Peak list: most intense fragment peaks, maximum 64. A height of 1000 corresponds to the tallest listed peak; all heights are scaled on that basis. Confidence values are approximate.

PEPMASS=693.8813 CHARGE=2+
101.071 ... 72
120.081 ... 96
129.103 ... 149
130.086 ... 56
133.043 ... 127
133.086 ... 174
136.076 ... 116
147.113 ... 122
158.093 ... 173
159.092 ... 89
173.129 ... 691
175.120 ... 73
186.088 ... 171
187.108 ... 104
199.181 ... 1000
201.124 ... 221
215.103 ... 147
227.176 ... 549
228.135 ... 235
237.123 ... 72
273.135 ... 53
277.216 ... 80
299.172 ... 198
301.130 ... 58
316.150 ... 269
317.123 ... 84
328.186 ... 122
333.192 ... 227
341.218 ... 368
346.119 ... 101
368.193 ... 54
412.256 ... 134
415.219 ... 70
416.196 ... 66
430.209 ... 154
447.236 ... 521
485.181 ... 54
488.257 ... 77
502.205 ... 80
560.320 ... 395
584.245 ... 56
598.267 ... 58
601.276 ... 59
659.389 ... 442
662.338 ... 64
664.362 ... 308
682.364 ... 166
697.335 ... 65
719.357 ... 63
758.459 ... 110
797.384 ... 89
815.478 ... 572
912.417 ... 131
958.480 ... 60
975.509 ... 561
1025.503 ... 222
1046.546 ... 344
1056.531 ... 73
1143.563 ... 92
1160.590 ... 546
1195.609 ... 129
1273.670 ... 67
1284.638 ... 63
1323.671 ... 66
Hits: {"ILNAC(+57.02)GVVINWK": "99%"}
PTMs: carbamidomethylation on C5
Monoisotopic mass: 1385.7489 Da
Error: -0.6 ppm
Matched intensity: 65%
Taxon: Drosophila melanogaster
Neutral mass: 1385.748 Da
Order not fixed by the main ion series: none
Marked peaks: y1-H2O (129.103) | y1-NH3 (130.086) | imm C(cam) (133.043) | y1 (147.113) | NA-CO internal (158.093) | imm W (159.092) | NA internal (186.088) | a2 (199.181) | b2 (227.176) | LN internal (228.135) | NW-CO internal (273.135) | LNA internal (299.172) | NW internal (301.130) | y2 (333.192) | b3 (341.218) | NAC(+57.02) internal (346.119) | b4 (412.256) | C(+57.02)GVV internal (416.196) | y3-NH3 (430.209) | y3 (447.236) | y8²⁺ (488.257) | y4 (560.320) | y5 (659.389) | y6 (758.459) | y7 (815.478) | y8-NH3 (958.480) | y8 (975.509) | y9 (1046.546) | y10-NH3 (1143.563) | y10 (1160.590) | y11 (1273.670)

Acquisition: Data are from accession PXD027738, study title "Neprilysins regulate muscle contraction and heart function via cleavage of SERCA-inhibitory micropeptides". Taxonomy: Drosophila melanogaster. Recorded for this sample: material: third instar larvae; genotype: mef2-Gal4 > UAS-Nep4A::roGFP (muscle overexpression of GFP-tagged Nep4); treatment: bait: Nep4A::roGFP; extract: anti-GFP pull-down, on-bead tryptic digest. Protease: trypsin. Tandem mass spectra were obtained on Q Exactive.